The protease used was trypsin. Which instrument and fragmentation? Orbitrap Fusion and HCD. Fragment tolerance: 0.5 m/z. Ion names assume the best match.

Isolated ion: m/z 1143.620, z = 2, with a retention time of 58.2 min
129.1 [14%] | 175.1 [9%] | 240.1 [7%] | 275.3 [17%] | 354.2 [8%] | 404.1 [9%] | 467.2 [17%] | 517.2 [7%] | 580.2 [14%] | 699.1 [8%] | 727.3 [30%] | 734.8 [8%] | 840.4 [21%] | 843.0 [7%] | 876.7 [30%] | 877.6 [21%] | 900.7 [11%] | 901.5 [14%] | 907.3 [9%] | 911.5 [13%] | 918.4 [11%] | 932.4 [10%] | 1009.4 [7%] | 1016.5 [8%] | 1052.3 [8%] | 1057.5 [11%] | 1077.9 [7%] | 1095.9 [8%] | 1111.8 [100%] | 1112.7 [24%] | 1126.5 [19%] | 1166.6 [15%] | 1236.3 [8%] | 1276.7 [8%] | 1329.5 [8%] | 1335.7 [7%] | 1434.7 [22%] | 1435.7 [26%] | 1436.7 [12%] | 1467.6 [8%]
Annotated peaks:
y1-H2O: 129.1
y2: 275.3
b4-NH3: 354.2
y3: 404.1
y4: 517.2
b17-H2O^2: 876.7
y8: 907.3
y18^2: 1009.4
y12: 1335.7
Candidates: {"GLVTPVLRDVDTLGM(+15.99)ADIEKK": "90%"}
Modifications: oxidation on M15 | Chemical formula: C99H172N26O33S | Theoretical neutral mass: 2285.2301 Da | Bonds covered: 6 of 20 | Neutral mass: 2285.225 Da